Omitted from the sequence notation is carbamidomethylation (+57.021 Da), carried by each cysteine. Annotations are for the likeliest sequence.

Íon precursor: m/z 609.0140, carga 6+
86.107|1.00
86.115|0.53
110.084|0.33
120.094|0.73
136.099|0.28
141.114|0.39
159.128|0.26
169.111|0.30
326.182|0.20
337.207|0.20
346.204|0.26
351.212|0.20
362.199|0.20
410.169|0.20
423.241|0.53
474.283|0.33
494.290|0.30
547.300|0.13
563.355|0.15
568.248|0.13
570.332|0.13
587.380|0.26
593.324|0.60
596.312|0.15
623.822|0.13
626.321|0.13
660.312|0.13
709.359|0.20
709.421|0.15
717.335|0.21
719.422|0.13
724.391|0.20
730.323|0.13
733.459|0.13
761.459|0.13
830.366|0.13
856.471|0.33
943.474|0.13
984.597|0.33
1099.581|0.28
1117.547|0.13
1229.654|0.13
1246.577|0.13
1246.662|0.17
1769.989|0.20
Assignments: y4 (474.283), y5 (587.380), y8 (984.597), y9 (1099.581), y10 (1246.662), y10(2+) (623.822), y5-17 (570.332), y10-17 (1229.654), b9-18 (943.474)
ID: LLTYNGDLALVGLPPVEVAPALSVFDFIHLGNRK, toss-up
Measured neutral mass: 3648.040 Da

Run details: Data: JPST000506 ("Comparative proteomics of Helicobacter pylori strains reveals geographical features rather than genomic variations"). Enzymatic digestion was performed using trypsin.